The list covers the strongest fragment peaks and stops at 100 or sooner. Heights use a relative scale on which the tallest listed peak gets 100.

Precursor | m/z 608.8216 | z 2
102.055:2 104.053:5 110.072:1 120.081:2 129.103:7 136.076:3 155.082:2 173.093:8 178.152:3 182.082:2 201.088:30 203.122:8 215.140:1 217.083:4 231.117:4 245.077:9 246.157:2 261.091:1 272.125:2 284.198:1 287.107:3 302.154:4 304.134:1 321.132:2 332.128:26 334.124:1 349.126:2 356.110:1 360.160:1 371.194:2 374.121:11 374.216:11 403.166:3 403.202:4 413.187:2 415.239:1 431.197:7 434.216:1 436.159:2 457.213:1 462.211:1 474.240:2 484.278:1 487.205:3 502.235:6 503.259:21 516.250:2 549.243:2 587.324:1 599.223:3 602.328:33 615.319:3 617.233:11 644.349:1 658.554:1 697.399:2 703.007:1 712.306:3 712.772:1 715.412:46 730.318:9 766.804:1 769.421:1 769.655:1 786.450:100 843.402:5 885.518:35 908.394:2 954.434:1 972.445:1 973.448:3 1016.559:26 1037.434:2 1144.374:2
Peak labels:
mz,ion
102.055,immonium E
104.053,immonium M
173.093,a2
201.088,b2
203.122,internal MV-CO
231.117,internal MV
246.157,y2
261.091,internal EM
284.198,internal VAL
302.154,internal MVA
304.134,a3
332.128,b3
360.160,internal EMV
374.216,y3
403.202,a4
413.187,b4-H2O
415.239,internal MVAL
431.197,b4
474.240,a5
502.235,b5
503.259,y4
587.324,a6
602.328,y5
615.319,b6
697.399,y6-H2O
715.412,y6
769.421,y7-NH3
786.450,y7
885.518,y8
1016.559,y9
Proposed peptide: AEMVALVEQRA
Confidence in the match: 99%
Could also be: none found
Mods: none
Chemical formula: C51H89N15O17S
From protein: F-box only protein 46 (FBXO46, Q6PJ61)
Protein's organism: Homo sapiens

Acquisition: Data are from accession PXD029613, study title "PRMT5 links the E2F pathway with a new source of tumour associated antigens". Biological source: Homo sapiens. Sample preparation did not include digestion with a protease. The instrument in this experiment was Orbitrap Fusion Lumos.